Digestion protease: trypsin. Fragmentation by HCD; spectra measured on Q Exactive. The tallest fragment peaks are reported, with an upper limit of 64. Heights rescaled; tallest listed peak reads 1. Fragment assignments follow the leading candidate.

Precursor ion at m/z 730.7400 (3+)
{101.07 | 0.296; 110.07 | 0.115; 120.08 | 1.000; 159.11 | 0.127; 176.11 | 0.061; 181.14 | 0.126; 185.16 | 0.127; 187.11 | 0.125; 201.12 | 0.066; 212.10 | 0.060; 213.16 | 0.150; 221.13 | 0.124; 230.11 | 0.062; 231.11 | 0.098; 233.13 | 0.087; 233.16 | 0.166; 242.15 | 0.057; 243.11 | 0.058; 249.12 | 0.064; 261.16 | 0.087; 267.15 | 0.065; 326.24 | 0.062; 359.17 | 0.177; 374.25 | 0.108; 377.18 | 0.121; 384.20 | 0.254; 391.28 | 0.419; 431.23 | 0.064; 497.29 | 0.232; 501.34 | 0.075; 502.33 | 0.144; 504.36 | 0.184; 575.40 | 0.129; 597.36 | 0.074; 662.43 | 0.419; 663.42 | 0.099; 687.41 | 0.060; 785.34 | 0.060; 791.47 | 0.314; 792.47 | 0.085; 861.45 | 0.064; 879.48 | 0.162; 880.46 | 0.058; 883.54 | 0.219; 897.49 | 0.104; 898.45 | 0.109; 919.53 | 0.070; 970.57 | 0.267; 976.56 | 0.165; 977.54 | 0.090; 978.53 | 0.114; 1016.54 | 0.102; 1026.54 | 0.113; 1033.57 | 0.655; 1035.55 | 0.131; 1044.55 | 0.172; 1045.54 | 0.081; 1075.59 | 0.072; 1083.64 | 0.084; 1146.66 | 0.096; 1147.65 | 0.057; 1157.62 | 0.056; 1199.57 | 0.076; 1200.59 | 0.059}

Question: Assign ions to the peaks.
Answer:
101.07 Q immonium
110.07 H immonium
120.08 F immonium
181.14 y1
221.13 int TF-CO
231.11 int TF-H2O
233.16 int FI-CO
243.11 int GGQ
249.12 int TF
261.16 int FI
374.25 y3-NH3
384.20 b3
391.28 y3
497.29 b4
504.36 y4
575.40 y5
662.43 y6
791.47 y7
879.48 b8-H2O
897.49 b8
919.53 y8
976.56 y9
1016.54 y10-NH3
1026.54 b9-H2O
1033.57 y10
1044.55 b9
1146.66 y11

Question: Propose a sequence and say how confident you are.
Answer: VFHLPTTTFIGGQESALPLR(+6)
Probability correct: 99%

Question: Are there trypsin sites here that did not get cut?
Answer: No, none.

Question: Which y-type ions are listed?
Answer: y1, y3, y4, y5, y6, y7, y8, y9, y10 and y11.

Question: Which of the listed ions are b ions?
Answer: b3, b4, b8 and b9.